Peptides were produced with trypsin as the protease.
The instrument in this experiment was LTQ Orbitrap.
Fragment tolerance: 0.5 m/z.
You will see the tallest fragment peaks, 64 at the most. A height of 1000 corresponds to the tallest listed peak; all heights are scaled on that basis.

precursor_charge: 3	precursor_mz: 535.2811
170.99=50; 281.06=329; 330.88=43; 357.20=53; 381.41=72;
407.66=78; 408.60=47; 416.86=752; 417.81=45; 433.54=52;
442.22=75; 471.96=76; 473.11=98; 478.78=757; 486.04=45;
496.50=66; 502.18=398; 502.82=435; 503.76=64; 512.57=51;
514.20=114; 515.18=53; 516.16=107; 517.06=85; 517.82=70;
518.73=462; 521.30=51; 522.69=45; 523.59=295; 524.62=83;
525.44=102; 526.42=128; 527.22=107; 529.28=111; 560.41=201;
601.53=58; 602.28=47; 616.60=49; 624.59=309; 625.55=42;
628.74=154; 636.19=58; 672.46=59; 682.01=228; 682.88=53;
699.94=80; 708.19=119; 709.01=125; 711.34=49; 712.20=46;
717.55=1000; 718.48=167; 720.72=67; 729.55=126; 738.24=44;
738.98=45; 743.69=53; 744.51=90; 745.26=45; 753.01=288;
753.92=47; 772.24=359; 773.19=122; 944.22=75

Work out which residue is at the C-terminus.
Lysine, K.

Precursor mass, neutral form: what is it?
The expression (m/z − 1.00728) × 3 evaluates to 1602.821 Da.

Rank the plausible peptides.
#1 VAADKTADATKEAANK - 99%

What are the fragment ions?
717.55 [y(14)++], 478.78 [y(14)+++], 416.86 [y(8)++ or y(12)+++], 772.24 [b(8)], 624.59 [y(12)++], 753.01 [y(15)++], 682.01 [y(13)++], 560.41 [y(11)++], 729.55 [b(15)++], 773.19 [b(8) isotope], 514.20 [y(5)-H2O], 529.28 [precursor-H2O+++], 672.46 [b(14)++], 601.53 [b(12)++], 357.20 [b(4)], 515.18 [y(5)-H2O isotope], 170.99 [b(2)]